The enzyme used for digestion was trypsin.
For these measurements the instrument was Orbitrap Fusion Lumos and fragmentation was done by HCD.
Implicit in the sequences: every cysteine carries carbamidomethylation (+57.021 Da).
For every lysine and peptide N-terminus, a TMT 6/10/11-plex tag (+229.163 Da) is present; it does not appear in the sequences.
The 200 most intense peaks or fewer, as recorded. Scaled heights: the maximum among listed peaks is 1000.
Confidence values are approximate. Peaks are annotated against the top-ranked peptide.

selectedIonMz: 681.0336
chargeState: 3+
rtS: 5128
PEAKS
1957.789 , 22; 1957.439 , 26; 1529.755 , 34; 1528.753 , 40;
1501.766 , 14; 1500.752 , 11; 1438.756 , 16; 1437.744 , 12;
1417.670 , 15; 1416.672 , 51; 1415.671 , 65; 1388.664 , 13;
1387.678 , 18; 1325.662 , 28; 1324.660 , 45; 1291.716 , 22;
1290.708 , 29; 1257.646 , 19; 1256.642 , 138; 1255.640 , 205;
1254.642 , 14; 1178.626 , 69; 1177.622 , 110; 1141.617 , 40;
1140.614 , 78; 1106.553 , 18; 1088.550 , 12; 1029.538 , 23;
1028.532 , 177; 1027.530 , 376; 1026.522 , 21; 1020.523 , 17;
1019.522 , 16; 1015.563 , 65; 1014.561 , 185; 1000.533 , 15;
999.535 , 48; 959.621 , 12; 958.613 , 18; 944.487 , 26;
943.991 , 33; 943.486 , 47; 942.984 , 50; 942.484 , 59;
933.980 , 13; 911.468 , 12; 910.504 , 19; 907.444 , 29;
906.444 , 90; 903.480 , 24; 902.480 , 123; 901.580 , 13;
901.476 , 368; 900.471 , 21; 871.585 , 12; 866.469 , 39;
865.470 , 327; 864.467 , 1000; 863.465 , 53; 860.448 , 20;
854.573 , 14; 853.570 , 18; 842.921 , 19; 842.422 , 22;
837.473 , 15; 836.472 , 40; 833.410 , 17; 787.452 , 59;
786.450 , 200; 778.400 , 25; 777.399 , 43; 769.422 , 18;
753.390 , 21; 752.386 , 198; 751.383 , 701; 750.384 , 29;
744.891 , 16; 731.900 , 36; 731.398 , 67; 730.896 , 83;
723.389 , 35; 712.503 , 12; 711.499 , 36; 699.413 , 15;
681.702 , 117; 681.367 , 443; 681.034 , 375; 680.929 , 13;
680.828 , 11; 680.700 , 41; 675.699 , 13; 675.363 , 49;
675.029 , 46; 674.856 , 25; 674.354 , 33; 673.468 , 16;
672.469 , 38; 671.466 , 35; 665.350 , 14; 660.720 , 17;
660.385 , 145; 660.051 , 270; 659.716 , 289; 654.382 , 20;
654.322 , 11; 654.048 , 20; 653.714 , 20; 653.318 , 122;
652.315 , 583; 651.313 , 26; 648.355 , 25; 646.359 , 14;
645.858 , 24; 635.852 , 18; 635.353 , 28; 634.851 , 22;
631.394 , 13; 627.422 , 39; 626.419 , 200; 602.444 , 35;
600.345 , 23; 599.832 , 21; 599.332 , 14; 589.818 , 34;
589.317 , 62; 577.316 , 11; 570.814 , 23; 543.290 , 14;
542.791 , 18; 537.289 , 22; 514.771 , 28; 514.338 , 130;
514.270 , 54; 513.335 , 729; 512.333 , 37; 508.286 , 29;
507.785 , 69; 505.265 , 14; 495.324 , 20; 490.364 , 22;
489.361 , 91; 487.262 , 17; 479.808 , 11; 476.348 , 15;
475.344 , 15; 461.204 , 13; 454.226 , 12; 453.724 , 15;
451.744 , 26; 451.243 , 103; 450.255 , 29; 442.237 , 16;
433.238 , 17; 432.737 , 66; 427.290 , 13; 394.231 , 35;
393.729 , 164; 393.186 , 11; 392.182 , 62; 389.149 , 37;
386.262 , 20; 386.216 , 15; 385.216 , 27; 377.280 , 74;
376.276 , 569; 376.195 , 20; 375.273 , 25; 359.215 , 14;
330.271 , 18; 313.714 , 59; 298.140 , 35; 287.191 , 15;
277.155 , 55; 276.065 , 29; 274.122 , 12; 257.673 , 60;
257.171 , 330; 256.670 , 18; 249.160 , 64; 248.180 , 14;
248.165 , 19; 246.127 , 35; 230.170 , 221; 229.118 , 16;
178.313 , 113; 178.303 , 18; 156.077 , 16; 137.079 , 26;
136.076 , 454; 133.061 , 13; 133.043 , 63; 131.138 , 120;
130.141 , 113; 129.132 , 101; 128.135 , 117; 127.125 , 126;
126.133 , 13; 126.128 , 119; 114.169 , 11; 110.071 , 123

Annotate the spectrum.
| m/z | ion |
|---|---|
| 376.276 | y1 |
| 513.335 | y2 |
| 257.171 | y2++ |
| 626.419 | y3 |
| 313.714 | y3++ |
| 786.450 | y4 |
| 393.729 | y4++ |
| 901.476 | y5 |
| 451.243 | y5++ |
| 1014.561 | y6 |
| 507.785 | y6++ |
| 1177.622 | y7 |
| 589.317 | y7++ |
| 1290.708 | y8 |
| 645.858 | y8++ |
| 287.191 | b1 |
| 450.255 | b2 |
| 537.289 | b3 |
| 652.315 | b4 |
| 751.383 | b5 |
| 864.467 | b6 |
| 1027.530 | b7 |
| 1140.614 | b8 |
| 1255.640 | b9 |
| 1415.671 | b10 |
| 1528.753 | b11 |
| 833.410 | b12++ |
| 495.324 | y2-H2O |
| 769.422 | y4-NH3 |
| 385.216 | y4-NH3++ |
| 442.237 | y5-H2O++ |
| 723.389 | a5 |
| 836.472 | a6 |
| 999.535 | a7 |
| 1387.678 | a10 |
| 1500.752 | a11 |
| 675.029 | precursor-H2O+++ |
| 681.034 | precursor+++ |
| 229.118 | internal LD |
| 246.127 | internal CL-CO |
| 249.160 | internal LY-CO |
| 274.122 | internal CL |
| 276.065 | internal DC |
| 277.155 | internal LY |
| 389.149 | internal LDC |
| 392.182 | internal YLD |
| 505.265 | internal LYLD |
| 110.071 | immonium H |
| 133.043 | immonium C(cam) |
| 136.076 | immonium Y |
| 230.170 | cleaved tag |
| 126.128 | tag reporter |
| 126.133 | tag reporter |
| 127.125 | tag reporter |
| 128.135 | tag reporter |
| 129.132 | tag reporter |
| 130.141 | tag reporter |
| 131.138 | tag reporter |
| 137.079 | immonium Y M+1 |
| 257.673 | y2++ M+1 |
| 377.280 | y1 M+1 |
| 393.186 | internal YLD M+1 |
| 394.231 | y4++ M+1 |
| 451.744 | y5++ M+1 |
| 508.286 | y6++ M+1 |
| 514.338 | y2 M+1 |
| 589.818 | y7++ M+1 |
| 627.422 | y3 M+1 |
| 646.359 | y8++ M+1 |
| 653.318 | b4 M+1 |
| 654.322 | b4 M+2 |
| 675.363 | precursor-H2O+++ M+1 |
| 675.699 | precursor-H2O+++ M+2 |
| 681.367 | precursor+++ M+1 |
| 681.702 | precursor+++ M+2 |
| 752.386 | b5 M+1 |
| 753.390 | b5 M+2 |
| 787.452 | y4 M+1 |
| 837.473 | a6 M+1 |
| 865.470 | b6 M+1 |
| 866.469 | b6 M+2 |
| 902.480 | y5 M+1 |
| 903.480 | y5 M+2 |
| 1000.533 | a7 M+1 |
| 1015.563 | y6 M+1 |
| 1028.532 | b7 M+1 |
| 1029.538 | b7 M+2 |
| 1141.617 | b8 M+1 |
| 1178.626 | y7 M+1 |
| 1256.642 | b9 M+1 |
| 1257.646 | b9 M+2 |
| 1291.716 | y8 M+1 |
| 1416.672 | b10 M+1 |
| 1417.670 | b10 M+2 |
| 1501.766 | a11 M+1 |
| 1529.755 | b11 M+1 |

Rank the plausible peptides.
GYSDVLYLDCLHK
Probability: 99%
Competing matches: none